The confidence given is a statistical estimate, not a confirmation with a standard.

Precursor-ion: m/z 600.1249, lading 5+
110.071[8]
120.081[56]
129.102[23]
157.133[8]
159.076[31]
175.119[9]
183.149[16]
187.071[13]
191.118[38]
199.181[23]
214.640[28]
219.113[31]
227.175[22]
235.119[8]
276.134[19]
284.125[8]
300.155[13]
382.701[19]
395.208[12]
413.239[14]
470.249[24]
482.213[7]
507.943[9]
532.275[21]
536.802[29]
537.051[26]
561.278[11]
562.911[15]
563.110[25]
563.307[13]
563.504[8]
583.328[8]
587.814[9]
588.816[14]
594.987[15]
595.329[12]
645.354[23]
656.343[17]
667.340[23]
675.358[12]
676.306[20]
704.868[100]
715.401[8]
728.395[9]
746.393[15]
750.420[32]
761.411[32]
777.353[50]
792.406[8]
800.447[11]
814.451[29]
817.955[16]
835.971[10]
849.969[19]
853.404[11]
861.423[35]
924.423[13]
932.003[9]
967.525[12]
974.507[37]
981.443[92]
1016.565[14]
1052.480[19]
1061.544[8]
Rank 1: DAPGEKPSAPIADLILPHLGANTREANTK (90%)
Molecular formula: C130H214N38O43 | Bond coverage: 13 of 28
Annotated peaks: 1061.544 = y10; 587.814 = y11++; 656.343 = y12++; 704.868 = y13++; 470.249 = y13+++; 761.411 = y14++; 507.943 = y14+++; 817.955 = y15++; 583.328 = y16+++; 932.003 = y17++; 967.525 = y18++; 645.354 = y18+++; 715.401 = y20+++; 800.447 = y23+++; 562.911 = y27^5; 187.071 = b2; 284.125 = b3; 853.404 = b9; 532.275 = b11++; 129.102 = y1-H2O; 159.076 = a2; 300.155 = internal IAD; 413.239 = internal IADL; 110.071 = immonium H; 563.110 = y27^5 isotope; 563.307 = y27^5 2nd isotope; 563.504 = y27^5 3rd isotope
Probably co-isolated: FAGFTDAWER (2+), giving 175.119 = y1; 219.113 = b2; 276.134 = b3; 561.278 = y4; 676.306 = y5; 777.353 = y6; 924.423 = y7; 981.443 = y8; 1052.480 = y9

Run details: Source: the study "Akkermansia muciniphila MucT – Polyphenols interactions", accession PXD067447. In terms of species, the sample is from Akkermansia muciniphila ATCC BAA-835. Sample conditions: strain: MucT (ATCC BAA-835); material: cells; medium: basal medium; treatment: vehicle control; time: 12 h. Proteolysis: trypsin. Spectra from Orbitrap Exploris 480, fragmentation method HCD.